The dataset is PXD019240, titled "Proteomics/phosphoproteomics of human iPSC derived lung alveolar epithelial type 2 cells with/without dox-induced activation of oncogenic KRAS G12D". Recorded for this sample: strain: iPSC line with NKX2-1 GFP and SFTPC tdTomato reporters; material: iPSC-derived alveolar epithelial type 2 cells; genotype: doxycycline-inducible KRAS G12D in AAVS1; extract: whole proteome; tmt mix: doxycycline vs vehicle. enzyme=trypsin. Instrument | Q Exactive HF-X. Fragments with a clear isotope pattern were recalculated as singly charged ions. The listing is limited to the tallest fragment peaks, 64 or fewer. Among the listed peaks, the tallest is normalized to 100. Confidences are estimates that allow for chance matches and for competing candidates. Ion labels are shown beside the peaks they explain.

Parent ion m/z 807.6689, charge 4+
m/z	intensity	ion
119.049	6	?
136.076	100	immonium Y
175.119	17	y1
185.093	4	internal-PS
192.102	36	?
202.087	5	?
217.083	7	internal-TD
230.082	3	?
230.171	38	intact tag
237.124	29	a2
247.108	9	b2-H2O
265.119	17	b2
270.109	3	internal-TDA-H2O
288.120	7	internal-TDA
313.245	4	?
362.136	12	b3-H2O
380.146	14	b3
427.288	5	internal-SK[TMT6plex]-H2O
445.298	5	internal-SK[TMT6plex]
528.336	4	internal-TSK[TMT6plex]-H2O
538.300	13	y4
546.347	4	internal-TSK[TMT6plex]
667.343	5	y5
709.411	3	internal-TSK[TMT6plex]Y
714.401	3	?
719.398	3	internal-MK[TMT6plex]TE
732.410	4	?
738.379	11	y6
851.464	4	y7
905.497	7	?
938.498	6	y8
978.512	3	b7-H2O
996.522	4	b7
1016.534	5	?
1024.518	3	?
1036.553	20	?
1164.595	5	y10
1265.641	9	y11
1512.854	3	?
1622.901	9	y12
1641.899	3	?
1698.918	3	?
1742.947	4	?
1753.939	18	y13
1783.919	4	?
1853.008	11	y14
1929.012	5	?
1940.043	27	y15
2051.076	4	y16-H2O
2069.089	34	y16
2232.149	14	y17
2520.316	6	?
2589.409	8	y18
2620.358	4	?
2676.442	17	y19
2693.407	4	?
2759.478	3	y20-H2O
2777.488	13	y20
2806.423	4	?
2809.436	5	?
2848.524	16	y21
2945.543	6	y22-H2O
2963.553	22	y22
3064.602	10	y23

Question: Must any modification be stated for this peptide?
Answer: Yes: a TMT 6/10/11-plex tag on K7 and a TMT 6/10/11-plex tag on K13.

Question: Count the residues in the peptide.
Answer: The peptide has 24 residues.

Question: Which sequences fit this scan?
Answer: YTDATSK[TMT6plex]YESVMK[TMT6plex]TEPSIAEYTVR
Match probability: 0.99

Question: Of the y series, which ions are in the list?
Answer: y1, y4, y5, y6, y7, y8, y10, y11, y12, y13, y14, y15, y16, y17, y18, y19, y20, y21, y22 and y23.